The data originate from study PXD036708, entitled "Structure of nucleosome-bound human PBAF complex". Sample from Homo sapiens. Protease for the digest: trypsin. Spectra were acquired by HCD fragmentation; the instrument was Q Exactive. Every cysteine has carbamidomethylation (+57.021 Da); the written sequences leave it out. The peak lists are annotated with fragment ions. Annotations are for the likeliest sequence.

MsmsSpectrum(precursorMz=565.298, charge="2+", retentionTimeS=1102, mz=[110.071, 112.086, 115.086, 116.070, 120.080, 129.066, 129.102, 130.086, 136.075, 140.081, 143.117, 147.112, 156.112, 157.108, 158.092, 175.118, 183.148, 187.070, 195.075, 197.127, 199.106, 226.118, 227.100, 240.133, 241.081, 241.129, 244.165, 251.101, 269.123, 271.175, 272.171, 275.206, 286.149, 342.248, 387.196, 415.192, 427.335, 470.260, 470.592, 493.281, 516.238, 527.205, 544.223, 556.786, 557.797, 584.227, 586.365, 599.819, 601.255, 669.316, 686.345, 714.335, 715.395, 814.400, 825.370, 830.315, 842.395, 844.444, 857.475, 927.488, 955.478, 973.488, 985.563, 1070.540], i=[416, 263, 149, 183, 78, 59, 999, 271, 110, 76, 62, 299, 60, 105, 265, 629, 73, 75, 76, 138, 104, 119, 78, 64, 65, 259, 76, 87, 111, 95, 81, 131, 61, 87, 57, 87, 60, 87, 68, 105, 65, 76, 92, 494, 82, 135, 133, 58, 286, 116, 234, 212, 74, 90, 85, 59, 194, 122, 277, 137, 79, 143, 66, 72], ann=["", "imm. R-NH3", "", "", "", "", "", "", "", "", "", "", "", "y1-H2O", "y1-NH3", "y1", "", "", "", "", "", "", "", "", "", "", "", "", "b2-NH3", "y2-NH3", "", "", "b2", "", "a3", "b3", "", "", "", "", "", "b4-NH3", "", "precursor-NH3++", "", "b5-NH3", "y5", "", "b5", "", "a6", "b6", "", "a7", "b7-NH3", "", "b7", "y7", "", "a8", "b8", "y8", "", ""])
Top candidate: REEEGLQLR - toss-up, 50%; else REEEGIQLR - toss-up, 50%
The sequence fits with Ile and with Leu.